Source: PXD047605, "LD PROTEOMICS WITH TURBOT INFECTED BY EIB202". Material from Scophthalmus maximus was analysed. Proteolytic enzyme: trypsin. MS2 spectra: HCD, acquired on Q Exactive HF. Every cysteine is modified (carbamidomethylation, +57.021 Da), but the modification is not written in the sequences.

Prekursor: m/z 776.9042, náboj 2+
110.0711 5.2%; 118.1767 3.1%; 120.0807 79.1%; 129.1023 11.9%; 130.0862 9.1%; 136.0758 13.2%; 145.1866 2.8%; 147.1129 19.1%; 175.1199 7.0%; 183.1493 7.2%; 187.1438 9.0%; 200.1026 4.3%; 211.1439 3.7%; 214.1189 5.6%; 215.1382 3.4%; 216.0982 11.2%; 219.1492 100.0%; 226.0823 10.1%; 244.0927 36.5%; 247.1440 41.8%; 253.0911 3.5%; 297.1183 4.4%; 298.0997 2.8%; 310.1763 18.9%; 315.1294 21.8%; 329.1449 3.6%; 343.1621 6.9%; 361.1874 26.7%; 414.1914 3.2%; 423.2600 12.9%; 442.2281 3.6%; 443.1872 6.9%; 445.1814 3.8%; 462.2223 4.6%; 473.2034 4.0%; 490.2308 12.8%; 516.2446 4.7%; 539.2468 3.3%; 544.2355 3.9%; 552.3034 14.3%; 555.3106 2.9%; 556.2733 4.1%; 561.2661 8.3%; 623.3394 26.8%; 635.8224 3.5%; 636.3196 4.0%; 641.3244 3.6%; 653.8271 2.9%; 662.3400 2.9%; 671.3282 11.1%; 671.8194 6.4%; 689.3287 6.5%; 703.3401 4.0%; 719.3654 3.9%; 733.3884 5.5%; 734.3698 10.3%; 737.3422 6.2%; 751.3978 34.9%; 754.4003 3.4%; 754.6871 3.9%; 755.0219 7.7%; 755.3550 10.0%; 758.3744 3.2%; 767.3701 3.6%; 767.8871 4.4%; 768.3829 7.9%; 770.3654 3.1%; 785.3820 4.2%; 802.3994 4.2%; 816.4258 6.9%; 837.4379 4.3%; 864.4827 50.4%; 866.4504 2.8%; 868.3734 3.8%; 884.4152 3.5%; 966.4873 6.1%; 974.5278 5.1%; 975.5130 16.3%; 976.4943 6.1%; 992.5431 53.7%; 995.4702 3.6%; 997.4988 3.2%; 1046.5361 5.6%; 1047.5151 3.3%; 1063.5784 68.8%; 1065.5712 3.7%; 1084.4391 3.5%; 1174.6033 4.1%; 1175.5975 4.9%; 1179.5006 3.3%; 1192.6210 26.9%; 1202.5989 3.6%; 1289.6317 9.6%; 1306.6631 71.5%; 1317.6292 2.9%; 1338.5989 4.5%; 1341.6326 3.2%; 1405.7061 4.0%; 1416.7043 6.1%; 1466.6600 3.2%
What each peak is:
147.1129	y1 +K
310.1763	y2 +Y
423.2600	y3 +L
552.3034	y4 +E
623.3394	y5 +A
751.3978	y6 +Q
864.4827	y7 +L
992.5431	y8 +Q
1063.5784	y9 +A
1192.6210	y10 +E
1306.6631	y11 +N
247.1440	b2 +FV
361.1874	b3 +N
490.2308	b4 +E
561.2661	b5 +A
689.3287	b6 +Q
129.1023	y1-H2O
130.0862	y1-NH3
733.3884	y6-H2O
734.3698	y6-NH3
974.5278	y8-H2O
975.5130	y8-NH3
1174.6033	y10-H2O
1175.5975	y10-NH3
1289.6317	y11-NH3
473.2034	b4-NH3
544.2355	b5-NH3
785.3820	b7-NH3
219.1492	a2
200.1026	AQ internal
214.1189	VN internal
216.0982	NE-CO internal
226.0823	NE-H2O internal
244.0927	NE internal
297.1183	NEA-H2O internal
315.1294	NEA internal
329.1449	EAQ internal
343.1621	VNE internal
442.2281	EAQL internal
443.1872	NEAQ internal
120.0807	imm. F
136.0758	imm. Y
Peptide call: FVNEAQLQAELYK
Match probability: 0.99
Chemical formula: C71H109N17O22; Theoretical neutral mass: 1551.7933 Da; Mass error: +0.3 ppm; Share of listed intensity explained: 77%; Bonds covered: 11 of 12; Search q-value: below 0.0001; Precursor neutral mass: 1551.794 Da; Order not shown by the fragments: F1-V2